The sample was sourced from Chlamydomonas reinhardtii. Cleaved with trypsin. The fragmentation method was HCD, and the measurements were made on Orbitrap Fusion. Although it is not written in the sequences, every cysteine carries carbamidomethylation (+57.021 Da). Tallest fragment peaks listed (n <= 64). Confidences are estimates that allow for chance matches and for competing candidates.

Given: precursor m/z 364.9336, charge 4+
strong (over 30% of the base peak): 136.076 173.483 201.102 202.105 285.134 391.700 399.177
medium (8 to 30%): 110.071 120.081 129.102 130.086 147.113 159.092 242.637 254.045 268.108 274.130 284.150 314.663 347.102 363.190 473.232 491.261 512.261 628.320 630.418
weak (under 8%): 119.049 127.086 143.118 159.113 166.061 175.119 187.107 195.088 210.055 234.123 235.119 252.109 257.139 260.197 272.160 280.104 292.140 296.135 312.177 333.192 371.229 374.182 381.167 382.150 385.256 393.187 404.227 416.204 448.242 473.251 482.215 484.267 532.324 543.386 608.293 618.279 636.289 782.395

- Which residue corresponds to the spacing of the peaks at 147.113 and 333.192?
  Spacing 186.079 -> tryptophan (W), residue mass 186.079.

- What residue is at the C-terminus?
  K, that is, lysine.

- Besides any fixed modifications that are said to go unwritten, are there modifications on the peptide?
  No modifications to list.

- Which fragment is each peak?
  * 147.113 = y1
* 333.192 = y2
* 491.261 = y4
* 628.320 = y5
* 314.663 = y5^2
* 363.190 = y6^2
* 782.395 = y7
* 391.700 = y7^2
* 473.232 = y8^2
* 285.134 = b2
* 399.177 = b3
* 512.261 = b4
* 129.102 = y1-H2O
* 130.086 = y1-NH3
* 473.251 = y4-H2O
* 381.167 = b3-H2O
* 382.150 = b3-NH3
* 257.139 = a2
* 484.267 = a4
* 195.088 = int HG
* 235.119 = int PH
* 252.109 = int HN
* 292.140 = int GPH
* 296.135 = int HGT
* 393.187 = int PHGT
* 482.215 = int HGTW
* 110.071 = Imm-H
* 120.081 = Imm-F
* 136.076 = Imm-Y
* 159.092 = Imm-W

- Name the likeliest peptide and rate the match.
  1. FHNIYGPHGTWK (near certain, 99%)

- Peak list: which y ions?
  y1, y2, y4, y5, y6, y7 and y8.

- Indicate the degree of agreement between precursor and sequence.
  Expected m/z 364.9335; deviation +0.4 ppm.